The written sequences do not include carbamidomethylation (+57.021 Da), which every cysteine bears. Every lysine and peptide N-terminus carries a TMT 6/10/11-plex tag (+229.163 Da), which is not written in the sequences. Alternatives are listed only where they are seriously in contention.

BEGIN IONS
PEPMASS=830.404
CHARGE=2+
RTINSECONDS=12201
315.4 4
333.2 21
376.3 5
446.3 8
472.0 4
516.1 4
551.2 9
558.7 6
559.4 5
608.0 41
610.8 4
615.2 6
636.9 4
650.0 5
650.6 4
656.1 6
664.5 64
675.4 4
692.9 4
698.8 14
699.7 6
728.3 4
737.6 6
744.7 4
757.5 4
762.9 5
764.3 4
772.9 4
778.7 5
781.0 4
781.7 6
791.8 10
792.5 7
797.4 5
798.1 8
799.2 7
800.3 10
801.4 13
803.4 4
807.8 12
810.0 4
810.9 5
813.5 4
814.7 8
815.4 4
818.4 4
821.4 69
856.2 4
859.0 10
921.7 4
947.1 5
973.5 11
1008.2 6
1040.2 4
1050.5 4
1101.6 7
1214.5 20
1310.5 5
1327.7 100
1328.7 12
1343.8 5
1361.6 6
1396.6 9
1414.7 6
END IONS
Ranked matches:
1. S(ph)PSFNMQLISQV - 0.70
2. SPS(ph)FNMQLISQV - 0.25
From protein: Hyccin 2 (Hycc2, Q8C729)
Location: 519-530
Organism: Mus musculus
Precursor neutral mass: 1658.793 Da
Fragment annotation, assuming the first:
y3+: 333.2
y4+: 446.3
y5+: 559.4
y7+: 818.4
b4+: 728.3
b6+: 973.5
b7+: 1101.6
b8+: 1214.5
b9+: 1327.7
b10+: 1414.7
y7-H2O+: 800.3
y7-NH3+: 801.4
b9-NH3+: 1310.5
b10-H2O+: 1396.6
p-H2O++: 821.4
b9+ M+1: 1328.7

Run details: The origin of the sample is Mus musculus. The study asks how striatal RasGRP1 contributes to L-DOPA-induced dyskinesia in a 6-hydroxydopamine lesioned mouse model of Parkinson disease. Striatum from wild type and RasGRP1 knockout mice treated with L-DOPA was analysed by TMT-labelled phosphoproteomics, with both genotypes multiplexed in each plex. Recorded for this sample: material: striatum; treatment: L-DOPA; extract: phosphopeptide enrichment (Fe-NTA). Enzyme: trypsin. Peptides were fragmented with CID and the spectra were recorded on Orbitrap Fusion. Low-resolution MS/MS; allow 0.5 m/z on fragment masses.